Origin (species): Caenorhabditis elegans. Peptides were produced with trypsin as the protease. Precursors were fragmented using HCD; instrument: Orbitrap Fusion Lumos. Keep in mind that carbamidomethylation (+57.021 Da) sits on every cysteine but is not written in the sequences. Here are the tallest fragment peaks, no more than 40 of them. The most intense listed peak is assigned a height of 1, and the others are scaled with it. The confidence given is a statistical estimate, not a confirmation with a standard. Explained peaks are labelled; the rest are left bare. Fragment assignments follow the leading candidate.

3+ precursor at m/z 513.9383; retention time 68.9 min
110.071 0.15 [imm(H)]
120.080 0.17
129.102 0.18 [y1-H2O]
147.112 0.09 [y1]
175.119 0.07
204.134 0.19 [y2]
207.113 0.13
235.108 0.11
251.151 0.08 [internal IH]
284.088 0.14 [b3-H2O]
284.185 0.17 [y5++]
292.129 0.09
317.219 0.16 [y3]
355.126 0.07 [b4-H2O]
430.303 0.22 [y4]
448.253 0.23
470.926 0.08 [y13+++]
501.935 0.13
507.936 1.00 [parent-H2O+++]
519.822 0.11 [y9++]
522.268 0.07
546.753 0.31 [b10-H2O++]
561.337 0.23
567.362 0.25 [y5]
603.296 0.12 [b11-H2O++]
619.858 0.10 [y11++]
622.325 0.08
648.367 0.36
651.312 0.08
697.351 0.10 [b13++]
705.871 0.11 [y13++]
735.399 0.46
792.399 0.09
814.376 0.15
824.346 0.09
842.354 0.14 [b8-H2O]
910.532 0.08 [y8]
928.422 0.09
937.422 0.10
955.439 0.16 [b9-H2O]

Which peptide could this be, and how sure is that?
EGDAEKETIHLLGK
How sure: 0.99
Other candidates: nothing close